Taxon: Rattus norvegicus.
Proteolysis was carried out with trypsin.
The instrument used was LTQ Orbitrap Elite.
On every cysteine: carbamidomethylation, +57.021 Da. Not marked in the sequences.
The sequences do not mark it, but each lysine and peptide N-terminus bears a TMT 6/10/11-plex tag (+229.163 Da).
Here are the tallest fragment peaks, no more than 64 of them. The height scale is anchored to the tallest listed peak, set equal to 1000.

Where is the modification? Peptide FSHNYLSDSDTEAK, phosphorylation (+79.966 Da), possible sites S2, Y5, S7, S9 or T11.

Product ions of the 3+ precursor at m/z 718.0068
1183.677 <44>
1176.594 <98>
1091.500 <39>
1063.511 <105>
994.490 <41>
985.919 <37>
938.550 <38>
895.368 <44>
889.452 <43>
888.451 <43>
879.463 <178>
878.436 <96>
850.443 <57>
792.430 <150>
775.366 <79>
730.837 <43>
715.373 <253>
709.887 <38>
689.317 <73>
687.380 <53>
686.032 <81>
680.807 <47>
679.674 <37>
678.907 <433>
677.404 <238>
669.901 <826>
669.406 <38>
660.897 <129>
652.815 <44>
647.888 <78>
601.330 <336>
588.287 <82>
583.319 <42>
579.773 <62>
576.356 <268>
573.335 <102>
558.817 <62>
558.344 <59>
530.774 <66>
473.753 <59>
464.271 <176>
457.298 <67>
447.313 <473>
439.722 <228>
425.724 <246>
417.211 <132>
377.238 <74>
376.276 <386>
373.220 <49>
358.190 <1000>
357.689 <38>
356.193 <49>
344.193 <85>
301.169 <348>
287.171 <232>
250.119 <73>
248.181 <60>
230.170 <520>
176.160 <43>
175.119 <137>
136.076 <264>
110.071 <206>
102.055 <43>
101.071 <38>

The ions b5++ at 439.722 and b5 at 878.436 fit S7 and not Y5. With the modification on S7 there is a fit to y6 at 879.463 and y7 at 994.490; with it on S9 there is not. A modification at S7 accounts for y4 at 677.404, y5 at 792.430 and y6 at 879.463, whereas one at T11 does not. Modification site S7, peptide FSHNYLS(ph)DSDTEAK.

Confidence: 0.99
Assignments:
102.055: imm E
110.071: imm H
136.076: imm Y
230.170: cleaved tag
301.169: b3++
358.190: b4++
376.276: y1
377.238: b1
439.722: b5++
447.313: y2
464.271: b2
530.774: b7-H3PO4++
558.344: y3-H2O
573.335: a3
576.356: y3
583.319: b3-H2O
588.287: b8-H3PO4++
601.330: b3
677.404: y4
687.380: a4
689.317: b10-H3PO4++
715.373: b4
792.430: y5
850.443: a5
878.436: b5
879.463: y6
994.490: y7
1063.511: y8-H3PO4
1176.594: y9-H3PO4